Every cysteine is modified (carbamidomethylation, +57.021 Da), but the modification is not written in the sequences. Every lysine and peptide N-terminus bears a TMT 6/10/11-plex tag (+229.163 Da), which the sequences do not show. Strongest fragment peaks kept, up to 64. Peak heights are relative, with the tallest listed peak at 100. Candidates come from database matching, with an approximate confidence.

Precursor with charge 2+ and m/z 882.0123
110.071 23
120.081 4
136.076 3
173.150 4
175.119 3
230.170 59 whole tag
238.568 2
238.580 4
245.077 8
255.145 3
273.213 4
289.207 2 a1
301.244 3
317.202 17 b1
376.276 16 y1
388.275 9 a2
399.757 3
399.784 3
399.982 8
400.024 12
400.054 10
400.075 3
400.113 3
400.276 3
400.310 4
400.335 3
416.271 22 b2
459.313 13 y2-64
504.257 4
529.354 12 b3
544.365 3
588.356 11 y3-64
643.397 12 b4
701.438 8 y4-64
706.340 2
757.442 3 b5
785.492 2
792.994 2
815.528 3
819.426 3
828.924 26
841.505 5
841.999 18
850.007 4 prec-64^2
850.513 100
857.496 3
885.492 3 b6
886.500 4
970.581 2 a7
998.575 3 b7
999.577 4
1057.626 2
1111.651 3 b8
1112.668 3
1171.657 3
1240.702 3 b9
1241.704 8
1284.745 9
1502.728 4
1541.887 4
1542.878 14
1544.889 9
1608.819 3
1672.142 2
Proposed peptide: SVLNNQLLEM[+15.9949]K
How sure: firm, 99%
Modified residues: oxidation on M10
Formula: C71[13C]8H137N17[15N]2O23S
Theoretical neutral mass: 1762.0065 Da
Intensity explained: 37%
Bonds covered: 10 of 10
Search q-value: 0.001
Observed mass: 1762.010 Da
Stretches of unproven order: none

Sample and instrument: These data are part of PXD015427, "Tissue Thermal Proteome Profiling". The biological material was derived from Rattus norvegicus. Heated tissue or blood lysates processed with modified SP3, trypsin digestion, TMT10 labelling; shotgun LC-MS/MS on Q Exactive and Orbitrap Fusion Lumos. Peptides were generated by digestion with trypsin. Fragmentation type: HCD.